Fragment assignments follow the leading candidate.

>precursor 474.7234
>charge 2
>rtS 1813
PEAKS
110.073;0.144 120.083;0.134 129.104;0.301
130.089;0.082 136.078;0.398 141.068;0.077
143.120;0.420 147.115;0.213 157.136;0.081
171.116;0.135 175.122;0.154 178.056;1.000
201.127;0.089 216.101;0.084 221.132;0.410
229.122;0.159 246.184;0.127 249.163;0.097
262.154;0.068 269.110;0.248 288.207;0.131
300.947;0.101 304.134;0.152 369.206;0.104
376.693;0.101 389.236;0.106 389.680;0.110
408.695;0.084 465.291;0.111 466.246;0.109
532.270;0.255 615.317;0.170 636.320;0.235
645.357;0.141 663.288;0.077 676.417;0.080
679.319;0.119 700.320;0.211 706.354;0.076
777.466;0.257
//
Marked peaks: 175.122 (y(1)+ +R) | 466.246 (y(4)+ +AGY) | 700.320 (y(6)+ +SM[+15.9949]) | 221.132 (a(2)+) | 120.083 (imm(F)) | 136.078 (imm(Y))
Plausible peptides:
1. TFSM[+15.9949]AGYR - probable, 90%
PTMs: oxidation on M4 | Share of listed intensity explained: 20% | Cleavages seen: 3 of 7 | Protein: Aspartate aminotransferase (mtnE, A0A1D2LZ78) | Neutral mass: 947.432 Da

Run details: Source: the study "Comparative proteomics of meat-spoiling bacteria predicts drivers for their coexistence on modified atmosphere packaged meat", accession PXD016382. The enzyme used for digestion was trypsin. The spectra come from Q Exactive HF-X, and fragmentation was by HCD.